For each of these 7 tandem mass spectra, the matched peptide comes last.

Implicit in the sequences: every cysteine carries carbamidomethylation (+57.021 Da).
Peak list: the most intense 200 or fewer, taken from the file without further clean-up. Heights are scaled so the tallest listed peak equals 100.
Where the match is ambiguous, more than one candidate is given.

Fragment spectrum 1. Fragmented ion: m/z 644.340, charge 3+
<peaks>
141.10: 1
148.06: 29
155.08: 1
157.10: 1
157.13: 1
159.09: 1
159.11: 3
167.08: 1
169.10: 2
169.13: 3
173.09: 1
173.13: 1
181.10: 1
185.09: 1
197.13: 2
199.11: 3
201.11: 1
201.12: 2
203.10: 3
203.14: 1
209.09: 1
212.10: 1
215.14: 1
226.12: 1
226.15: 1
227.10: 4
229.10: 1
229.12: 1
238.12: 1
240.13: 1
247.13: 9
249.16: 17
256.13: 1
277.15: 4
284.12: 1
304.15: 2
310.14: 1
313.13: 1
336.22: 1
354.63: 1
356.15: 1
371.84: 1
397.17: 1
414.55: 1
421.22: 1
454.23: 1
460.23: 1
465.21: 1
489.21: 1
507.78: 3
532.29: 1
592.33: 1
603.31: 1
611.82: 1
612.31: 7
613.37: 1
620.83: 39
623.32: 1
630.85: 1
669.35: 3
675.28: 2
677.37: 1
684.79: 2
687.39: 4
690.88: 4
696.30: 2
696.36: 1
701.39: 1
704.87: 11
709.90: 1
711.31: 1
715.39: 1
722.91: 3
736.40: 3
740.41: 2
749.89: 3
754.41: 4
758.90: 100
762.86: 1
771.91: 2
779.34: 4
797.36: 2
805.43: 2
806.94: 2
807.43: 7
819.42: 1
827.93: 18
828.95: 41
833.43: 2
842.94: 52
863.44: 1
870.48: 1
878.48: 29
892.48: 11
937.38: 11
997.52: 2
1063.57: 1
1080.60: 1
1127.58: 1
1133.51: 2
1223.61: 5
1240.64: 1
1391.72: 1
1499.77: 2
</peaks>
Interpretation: YLPETFRRPQIDPAVE [0.90]
Explained peaks: 141.10 is PA-CO internal, 148.06 is y1, 169.10 is PA internal, 199.11 is PE-CO internal, 209.09 is PE-H2O internal, 226.12 is PQ internal, 227.10 is PE internal, 229.12 is y2-H2O, 247.13 is y2, 249.16 is a2, 277.15 is b2, 284.12 is DPA internal, 454.23 is PQID internal, 532.29 is b8++, 701.39 is b11++, 749.89 is b12-H2O++, 758.90 is b12++, 807.43 is b13++, 819.42 is y14-NH3++, 827.93 is y14++, 842.94 is b14++, 892.48 is b15++, 1063.57 is b8, 1499.77 is b12-NH3

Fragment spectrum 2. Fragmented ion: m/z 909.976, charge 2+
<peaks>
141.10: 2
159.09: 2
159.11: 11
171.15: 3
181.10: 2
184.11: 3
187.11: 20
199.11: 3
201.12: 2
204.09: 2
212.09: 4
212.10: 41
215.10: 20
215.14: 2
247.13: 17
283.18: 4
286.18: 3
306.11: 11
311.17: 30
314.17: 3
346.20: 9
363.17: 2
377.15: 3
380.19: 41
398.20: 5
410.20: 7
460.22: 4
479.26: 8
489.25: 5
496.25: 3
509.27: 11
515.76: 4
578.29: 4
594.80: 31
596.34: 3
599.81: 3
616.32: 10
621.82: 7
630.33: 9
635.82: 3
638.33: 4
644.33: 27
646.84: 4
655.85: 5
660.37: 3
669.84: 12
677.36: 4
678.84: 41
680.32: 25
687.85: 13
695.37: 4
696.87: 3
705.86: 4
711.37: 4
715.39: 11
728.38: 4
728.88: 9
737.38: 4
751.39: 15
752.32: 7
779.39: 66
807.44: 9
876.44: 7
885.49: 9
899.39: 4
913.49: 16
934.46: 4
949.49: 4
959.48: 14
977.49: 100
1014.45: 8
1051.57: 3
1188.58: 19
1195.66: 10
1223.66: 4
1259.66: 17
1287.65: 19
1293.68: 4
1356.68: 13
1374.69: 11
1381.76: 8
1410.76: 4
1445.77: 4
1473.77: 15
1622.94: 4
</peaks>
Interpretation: TGM(ox)AFRVPTPNVSVVDL [0.99]
Explained peaks: 159.11 is VS-CO internal, 181.10 is PT-H2O internal, 184.11 is PN-CO internal, 187.11 is VS internal, 199.11 is PT internal, 212.10 is PN internal, 215.10 is VD internal, 247.13 is y2, 286.18 is VSV internal, 306.11 is b3, 311.17 is PNV internal, 314.17 is VVD internal, 346.20 is y3, 377.15 is b4, 398.20 is PNVS internal, 410.20 is PTPN internal, 460.22 is b5-CH4SO, 489.25 is b9++, 509.27 is PTPNV internal, 594.80 is b11++, 596.34 is PNVSVV internal, 616.32 is b6-CH4SO, 635.82 is b12-NH3++, 644.33 is b12++, 678.84 is b13-H2O++, 680.32 is b6, 687.85 is b13++, 715.39 is b7-CH4SO, 728.38 is y7-NH3, 737.38 is b14++, 751.39 is a7, 779.39 is b7, 876.44 is b8, 913.49 is b9-CH4SO, 949.49 is a9, 959.48 is b9-H2O, 977.49 is b9, 1188.58 is b11, 1223.66 is b12-CH4SO, 1259.66 is a12, 1287.65 is b12, 1356.68 is b13-H2O, 1374.69 is b13

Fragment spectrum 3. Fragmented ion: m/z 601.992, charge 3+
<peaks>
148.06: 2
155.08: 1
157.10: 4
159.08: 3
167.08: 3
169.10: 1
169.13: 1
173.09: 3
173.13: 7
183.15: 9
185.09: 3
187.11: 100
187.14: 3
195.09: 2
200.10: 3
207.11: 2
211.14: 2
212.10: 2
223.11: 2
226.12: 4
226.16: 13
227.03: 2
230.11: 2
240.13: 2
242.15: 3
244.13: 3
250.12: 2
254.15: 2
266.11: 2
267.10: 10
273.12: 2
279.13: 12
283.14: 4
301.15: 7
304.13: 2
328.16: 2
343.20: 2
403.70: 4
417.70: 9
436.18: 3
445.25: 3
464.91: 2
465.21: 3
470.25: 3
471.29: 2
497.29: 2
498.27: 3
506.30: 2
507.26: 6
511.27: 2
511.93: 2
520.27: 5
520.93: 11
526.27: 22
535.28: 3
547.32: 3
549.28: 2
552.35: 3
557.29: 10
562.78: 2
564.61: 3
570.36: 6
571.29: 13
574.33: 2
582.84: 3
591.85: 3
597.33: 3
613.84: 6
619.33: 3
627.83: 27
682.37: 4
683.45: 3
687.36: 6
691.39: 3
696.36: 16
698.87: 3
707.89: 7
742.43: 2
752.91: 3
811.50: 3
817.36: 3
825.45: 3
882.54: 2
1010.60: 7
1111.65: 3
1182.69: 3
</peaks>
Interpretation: KVDKVIQAQTAYSANPA [0.99]
Explained peaks: 169.10 is y2-H2O, 187.11 is y2, 211.14 is b2-NH3, 273.12 is SAN internal, 283.14 is y3-H2O, 301.15 is y3, 328.16 is QAQ internal, 343.20 is b3, 436.18 is YSAN internal, 471.29 is b4, 497.29 is b9-NH3++, 526.27 is y15+++, 547.32 is b10-H2O++, 552.35 is b5-H2O, 570.36 is b5, 582.84 is b11-H2O++, 591.85 is b11++, 683.45 is b6, 707.89 is b13-H2O++, 811.50 is b7, 882.54 is b8, 1010.60 is b9, 1111.65 is b10, 1182.69 is b11

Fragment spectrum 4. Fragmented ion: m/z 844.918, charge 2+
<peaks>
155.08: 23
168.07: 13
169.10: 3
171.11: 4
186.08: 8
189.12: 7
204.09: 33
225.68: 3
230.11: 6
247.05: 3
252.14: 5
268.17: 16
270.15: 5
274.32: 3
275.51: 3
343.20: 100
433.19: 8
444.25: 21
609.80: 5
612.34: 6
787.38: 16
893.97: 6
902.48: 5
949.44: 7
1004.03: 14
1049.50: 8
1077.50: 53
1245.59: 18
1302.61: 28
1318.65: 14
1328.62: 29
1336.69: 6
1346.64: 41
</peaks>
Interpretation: DKQREEYQPATPGLG [0.90]
Explained peaks: 155.08 is PG internal, 169.10 is PA internal, 171.11 is y2-H2O, 189.12 is y2, 252.14 is PAT-H2O internal, 268.17 is PGL internal, 270.15 is PAT internal, 343.20 is y4, 444.25 is y5, 612.34 is y7, 949.44 is b7, 1049.50 is a8, 1077.50 is b8, 1245.59 is b10, 1318.65 is a11, 1328.62 is b11-H2O, 1346.64 is b11

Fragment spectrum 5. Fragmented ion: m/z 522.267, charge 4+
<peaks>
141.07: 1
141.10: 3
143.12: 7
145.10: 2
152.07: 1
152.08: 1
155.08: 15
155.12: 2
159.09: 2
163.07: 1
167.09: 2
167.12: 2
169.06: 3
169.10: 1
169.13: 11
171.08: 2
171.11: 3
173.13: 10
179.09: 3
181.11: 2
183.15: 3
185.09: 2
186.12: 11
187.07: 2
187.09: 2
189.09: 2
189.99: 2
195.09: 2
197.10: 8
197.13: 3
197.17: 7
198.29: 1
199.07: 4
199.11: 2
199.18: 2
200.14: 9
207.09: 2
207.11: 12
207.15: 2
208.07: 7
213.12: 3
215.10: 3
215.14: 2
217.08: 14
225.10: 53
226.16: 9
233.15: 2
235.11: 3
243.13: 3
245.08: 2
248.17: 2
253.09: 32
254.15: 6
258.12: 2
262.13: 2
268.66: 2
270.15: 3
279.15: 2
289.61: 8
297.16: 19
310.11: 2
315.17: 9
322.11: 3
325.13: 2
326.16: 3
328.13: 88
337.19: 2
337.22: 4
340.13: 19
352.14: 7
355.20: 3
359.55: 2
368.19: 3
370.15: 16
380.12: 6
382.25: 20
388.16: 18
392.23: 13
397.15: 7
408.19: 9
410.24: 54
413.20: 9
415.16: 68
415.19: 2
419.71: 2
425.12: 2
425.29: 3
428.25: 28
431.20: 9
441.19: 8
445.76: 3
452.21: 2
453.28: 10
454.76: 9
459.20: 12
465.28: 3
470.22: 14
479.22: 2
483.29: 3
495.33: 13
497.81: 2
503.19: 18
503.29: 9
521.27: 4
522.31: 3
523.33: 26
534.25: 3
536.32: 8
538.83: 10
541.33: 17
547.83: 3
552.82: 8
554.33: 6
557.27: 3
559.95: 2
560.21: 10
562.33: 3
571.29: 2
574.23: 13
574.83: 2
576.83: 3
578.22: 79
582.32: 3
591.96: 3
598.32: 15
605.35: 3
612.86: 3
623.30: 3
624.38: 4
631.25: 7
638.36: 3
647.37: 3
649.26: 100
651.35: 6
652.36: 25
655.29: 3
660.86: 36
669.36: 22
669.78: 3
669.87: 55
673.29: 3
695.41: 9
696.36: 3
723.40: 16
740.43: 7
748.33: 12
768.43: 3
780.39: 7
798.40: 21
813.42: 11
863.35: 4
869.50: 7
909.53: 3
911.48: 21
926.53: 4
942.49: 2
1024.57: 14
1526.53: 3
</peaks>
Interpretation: EGKLLEAKGPVTDVAYSHDG [0.99]
Explained peaks: 143.12 is VA-CO internal, 155.08 is GP internal, 169.06 is b2-H2O, 169.13 is PV-CO internal, 171.11 is VA internal, 186.12 is GK internal, 187.07 is b2, 189.09 is TD-CO internal, 197.10 is SH-CO internal, 197.13 is PV internal, 199.07 is TD-H2O internal, 200.14 is AK internal, 207.09 is SH-H2O internal, 207.11 is AY-CO internal, 215.10 is DV internal, 215.14 is LE-CO internal, 217.08 is TD internal, 225.10 is SH internal, 235.11 is AY internal, 243.13 is LE internal, 253.09 is HD internal, 254.15 is GPV internal, 289.61 is y5++, 297.16 is b3-H2O, 310.11 is y3-H2O, 315.17 is b3, 322.11 is SHD-H2O internal, 325.13 is y6++, 328.13 is y3, 340.13 is SHD internal, 355.20 is GPVT internal, 370.15 is YSH-H2O internal, 382.25 is KGPV internal, 388.16 is YSH internal, 397.15 is y4-H2O, 410.24 is b4-H2O, 413.20 is PVTD internal, 415.16 is y4, 428.25 is b4, 454.76 is b9-H2O++, 459.20 is AYSH internal, 503.19 is YSHD internal, 503.29 is b10-H2O++, 541.33 is b5, 552.82 is b11-H2O++, 560.21 is y5-H2O, 578.22 is y5, 631.25 is y6-H2O, 649.26 is y6, 652.36 is b6-H2O, 660.86 is b13-H2O++, 669.87 is b13++, 723.40 is b7-H2O, 748.33 is y7, 863.35 is y8, 869.50 is b8, 926.53 is b9

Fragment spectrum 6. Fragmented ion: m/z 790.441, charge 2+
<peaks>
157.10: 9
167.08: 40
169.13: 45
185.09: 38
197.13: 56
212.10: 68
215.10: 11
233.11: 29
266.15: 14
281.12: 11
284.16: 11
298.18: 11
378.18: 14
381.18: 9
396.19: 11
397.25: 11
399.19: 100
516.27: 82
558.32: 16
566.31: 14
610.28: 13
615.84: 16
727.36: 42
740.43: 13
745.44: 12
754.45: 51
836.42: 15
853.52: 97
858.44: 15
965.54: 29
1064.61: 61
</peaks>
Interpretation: VPVTKTNLPNPSVDV [0.90]
Explained peaks: 157.10 is PS-CO internal, 167.08 is PS-H2O internal, 169.13 is a2, 185.09 is PS internal, 197.13 is b2, 212.10 is PN internal, 215.10 is y2-H2O, 233.11 is y2, 266.15 is PSV-H2O internal, 284.16 is PSV internal, 298.18 is PVT internal, 396.19 is PNPS internal, 397.25 is b4, 399.19 is PSVD internal, 516.27 is y5, 610.28 is PNPSVD internal, 615.84 is b12-H2O++, 727.36 is y7, 740.43 is b7, 853.52 is b8, 1064.61 is b10

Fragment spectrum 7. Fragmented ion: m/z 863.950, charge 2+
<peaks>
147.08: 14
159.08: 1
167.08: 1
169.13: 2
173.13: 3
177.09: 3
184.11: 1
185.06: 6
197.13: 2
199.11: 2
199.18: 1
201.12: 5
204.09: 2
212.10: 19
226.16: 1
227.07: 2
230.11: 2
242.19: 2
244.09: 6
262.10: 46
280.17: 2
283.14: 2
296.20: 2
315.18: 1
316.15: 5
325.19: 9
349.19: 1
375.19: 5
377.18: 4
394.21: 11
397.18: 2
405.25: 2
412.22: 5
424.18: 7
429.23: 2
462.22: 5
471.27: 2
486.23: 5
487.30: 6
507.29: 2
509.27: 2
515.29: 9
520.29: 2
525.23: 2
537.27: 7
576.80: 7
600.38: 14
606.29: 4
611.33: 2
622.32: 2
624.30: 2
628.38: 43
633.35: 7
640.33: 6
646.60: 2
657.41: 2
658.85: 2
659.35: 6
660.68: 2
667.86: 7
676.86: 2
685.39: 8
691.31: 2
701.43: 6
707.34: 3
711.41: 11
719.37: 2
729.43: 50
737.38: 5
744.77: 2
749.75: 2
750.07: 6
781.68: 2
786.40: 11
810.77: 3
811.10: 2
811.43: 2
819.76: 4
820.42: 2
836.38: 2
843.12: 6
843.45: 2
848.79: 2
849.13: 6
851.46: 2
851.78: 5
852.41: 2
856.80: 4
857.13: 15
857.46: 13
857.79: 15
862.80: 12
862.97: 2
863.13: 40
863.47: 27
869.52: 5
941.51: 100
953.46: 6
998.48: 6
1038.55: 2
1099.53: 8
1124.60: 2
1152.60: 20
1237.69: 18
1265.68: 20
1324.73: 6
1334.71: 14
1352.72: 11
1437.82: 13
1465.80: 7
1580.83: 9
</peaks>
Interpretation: SARTVITPDPNLSIDQ [0.99]
Explained peaks: 147.08 is y1, 159.08 is b2, 173.13 is TV-CO internal, 184.11 is PN-CO internal, 199.11 is TP internal, 201.12 is TV internal, 212.10 is PN internal, 244.09 is y2-H2O, 262.10 is y2, 315.18 is b3, 316.15 is SID internal, 325.19 is PNL internal, 375.19 is y3, 412.22 is PNLS internal, 424.18 is PDPN internal, 429.23 is LSID internal, 462.22 is y4, 487.30 is a5, 515.29 is b5, 537.27 is PDPNL internal, 576.80 is b11++, 600.38 is a6, 624.30 is PDPNLS internal, 628.38 is b6, 633.35 is b12++, 640.33 is PNLSID internal, 667.86 is b13-H2O++, 676.86 is b13++, 701.43 is a7, 711.41 is b7-H2O, 729.43 is b7, 786.40 is y7, 811.43 is y15-H2O++, 941.51 is b9, 998.48 is y9, 1038.55 is b10, 1099.53 is y10, 1124.60 is a11, 1152.60 is b11, 1237.69 is a12, 1265.68 is b12, 1324.73 is a13, 1334.71 is b13-H2O, 1352.72 is b13, 1465.80 is b14, 1580.83 is b15

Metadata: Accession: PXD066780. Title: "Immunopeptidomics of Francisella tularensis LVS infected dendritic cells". Keep in mind that nobody digested this sample with a protease before measuring it. Analysis was carried out on Q Exactive.